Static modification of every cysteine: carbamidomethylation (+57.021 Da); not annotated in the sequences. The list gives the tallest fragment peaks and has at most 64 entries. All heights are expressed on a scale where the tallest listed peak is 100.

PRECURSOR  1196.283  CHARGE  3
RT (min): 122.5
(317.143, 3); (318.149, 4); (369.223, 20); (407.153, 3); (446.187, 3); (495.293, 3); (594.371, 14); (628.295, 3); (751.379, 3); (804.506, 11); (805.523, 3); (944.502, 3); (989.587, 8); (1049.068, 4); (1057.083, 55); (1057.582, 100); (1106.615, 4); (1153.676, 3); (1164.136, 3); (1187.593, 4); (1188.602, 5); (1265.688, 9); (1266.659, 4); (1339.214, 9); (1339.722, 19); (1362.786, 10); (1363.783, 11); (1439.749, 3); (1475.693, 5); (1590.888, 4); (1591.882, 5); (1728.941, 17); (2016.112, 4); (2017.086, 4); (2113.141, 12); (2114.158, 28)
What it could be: {"TTNEYTSIFGFNVPPTNINNPIYGQPIPKPPR": "90%"}
Chemical formula: C165H248N42O48
Calculated mass: 3585.8256 Da
Backbone bonds with an ion: 13 of 31
Protein match: Metal-pseudopaline receptor CntO (fiuA, Q9I648)
Position in protein: 470-501
Marked peaks:
1057.582 → y19++ 13C
1057.083 → y19++
2114.158 → y19 13C
369.223 → y3
1339.722 → y24++ 13C
594.371 → y5
2113.141 → y19
1363.783 → y12 13C
804.506 → y7
1362.786 → y12
1265.688 → y23++
1339.214 → y24++
989.587 → y9
1591.882 → y14 13C
1590.888 → y14
1106.615 → y20++
2016.112 → y18
446.187 → b4
317.143 → b3
407.153 → NEY internal
495.293 → y9++

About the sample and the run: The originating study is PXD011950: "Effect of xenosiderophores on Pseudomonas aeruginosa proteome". The sample analysed here came from Pseudomonas aeruginosa PAO1. Sample details: strain: PAO1; material: cell lysate; medium: iron-starvation medium. Enzyme used for proteolysis: trypsin. The mass spectrometer used for acquisition was Q Exactive.